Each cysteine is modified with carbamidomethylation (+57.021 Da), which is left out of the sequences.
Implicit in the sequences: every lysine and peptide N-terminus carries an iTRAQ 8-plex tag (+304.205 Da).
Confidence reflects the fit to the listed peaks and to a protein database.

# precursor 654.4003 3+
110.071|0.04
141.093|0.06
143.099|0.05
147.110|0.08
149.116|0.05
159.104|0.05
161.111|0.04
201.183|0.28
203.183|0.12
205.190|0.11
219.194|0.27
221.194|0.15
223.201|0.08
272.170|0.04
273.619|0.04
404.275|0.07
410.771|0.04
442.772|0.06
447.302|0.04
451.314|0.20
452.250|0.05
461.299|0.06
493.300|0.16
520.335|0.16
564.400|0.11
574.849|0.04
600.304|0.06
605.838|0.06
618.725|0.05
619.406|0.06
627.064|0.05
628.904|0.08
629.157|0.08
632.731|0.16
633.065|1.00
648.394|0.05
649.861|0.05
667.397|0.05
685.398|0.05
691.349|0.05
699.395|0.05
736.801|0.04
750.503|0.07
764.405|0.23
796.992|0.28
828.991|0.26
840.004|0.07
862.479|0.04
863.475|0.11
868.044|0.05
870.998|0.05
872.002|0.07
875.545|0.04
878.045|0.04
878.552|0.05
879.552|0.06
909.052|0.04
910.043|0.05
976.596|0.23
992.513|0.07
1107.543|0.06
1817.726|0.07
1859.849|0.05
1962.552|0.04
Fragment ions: 442.77 -> b2++, 451.31 -> y1, 452.25 -> b1, 493.30 -> b3++, 564.40 -> y2, 633.07 -> prec-CH4SO+++, 648.39 -> prec-H2O+++, 649.86 -> b6++, 699.40 -> b7++, 750.50 -> y4, 879.55 -> y5, 976.60 -> y6
Best match: M[Oxidation]KTPESVLK
How sure: 99%
Mods: oxidation on M1; Formula: C66[13C]21H153N20[15N]3O24S; Precursor mass error: -0.2 ppm; Backbone bonds with an ion: 8 of 8; Neutral mass: 1960.179 Da; Residues whose order the peaks leave open: none

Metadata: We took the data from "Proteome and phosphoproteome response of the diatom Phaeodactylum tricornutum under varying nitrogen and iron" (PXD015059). Species sampled: Phaeodactylum tricornutum. Trypsin digestion, iTRAQ 8-plex labelling, fractionation, IMAC phosphopeptide enrichment for phospho runs, LC-MS/MS on LTQ Orbitrap Velos or Velos Pro. Recorded for this sample: material: cells; fraction: fraction 3. Tandem mass spectra were obtained on LTQ Orbitrap Velos.